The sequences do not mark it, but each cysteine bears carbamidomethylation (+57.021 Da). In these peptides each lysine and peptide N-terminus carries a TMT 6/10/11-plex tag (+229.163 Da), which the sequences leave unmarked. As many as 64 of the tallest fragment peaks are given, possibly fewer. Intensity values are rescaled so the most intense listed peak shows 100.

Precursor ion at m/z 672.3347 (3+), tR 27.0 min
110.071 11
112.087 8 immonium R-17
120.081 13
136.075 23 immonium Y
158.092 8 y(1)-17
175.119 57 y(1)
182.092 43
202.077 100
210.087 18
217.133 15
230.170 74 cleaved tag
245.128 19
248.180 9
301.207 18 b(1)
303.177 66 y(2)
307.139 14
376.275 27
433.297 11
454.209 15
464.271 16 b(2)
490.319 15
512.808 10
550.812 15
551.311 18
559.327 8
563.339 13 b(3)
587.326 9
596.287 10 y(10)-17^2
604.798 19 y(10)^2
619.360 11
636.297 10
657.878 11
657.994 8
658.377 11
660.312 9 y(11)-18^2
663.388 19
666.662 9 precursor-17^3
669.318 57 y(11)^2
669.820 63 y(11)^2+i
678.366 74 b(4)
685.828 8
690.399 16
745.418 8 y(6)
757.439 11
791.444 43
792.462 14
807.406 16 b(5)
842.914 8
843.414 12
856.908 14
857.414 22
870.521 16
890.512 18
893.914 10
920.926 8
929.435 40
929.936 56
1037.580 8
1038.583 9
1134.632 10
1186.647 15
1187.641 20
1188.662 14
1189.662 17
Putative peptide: AYVDEQPSEVITEQR with a sodium ion in place of a proton (+21.982 Da) (unlocalised) (0.90)
Neutral mass: 2013.982 Da

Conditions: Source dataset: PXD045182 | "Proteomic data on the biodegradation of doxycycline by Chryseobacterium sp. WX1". Species: Chryseobacterium sp. P567. Sample details: strain: WX1; material: cells; time: 24 h; medium: doxycycline degradation medium. The proteins underwent trypsin digestion. Fragment spectra were generated by HCD and measured on Orbitrap Exploris 480.